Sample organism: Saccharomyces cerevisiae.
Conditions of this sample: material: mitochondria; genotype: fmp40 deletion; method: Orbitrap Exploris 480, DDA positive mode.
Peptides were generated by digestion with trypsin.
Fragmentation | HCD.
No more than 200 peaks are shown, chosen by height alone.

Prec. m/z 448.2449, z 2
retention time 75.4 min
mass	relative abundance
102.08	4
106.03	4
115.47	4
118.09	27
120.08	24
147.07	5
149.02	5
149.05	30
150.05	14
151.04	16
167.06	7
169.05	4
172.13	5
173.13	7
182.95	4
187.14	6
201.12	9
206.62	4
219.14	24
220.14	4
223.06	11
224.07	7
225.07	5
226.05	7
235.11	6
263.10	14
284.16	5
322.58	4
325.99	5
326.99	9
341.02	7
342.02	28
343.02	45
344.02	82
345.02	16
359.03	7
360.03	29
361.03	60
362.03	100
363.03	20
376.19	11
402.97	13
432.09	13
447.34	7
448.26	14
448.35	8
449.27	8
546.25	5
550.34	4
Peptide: FDLSTITV [very strong, 98%]
Monoisotopic mass: 894.4698 Da | From protein: Large ribosomal subunit protein bL28m (MRPL24, P36525) | Species: Saccharomyces cerevisiae | Measured neutral mass: 894.475 Da
Annotation:
118.09 y1
219.14 y2
120.08 imm F
263.10 b2
376.19 b3
201.12 y2-18
235.11 a2
546.25 b5-18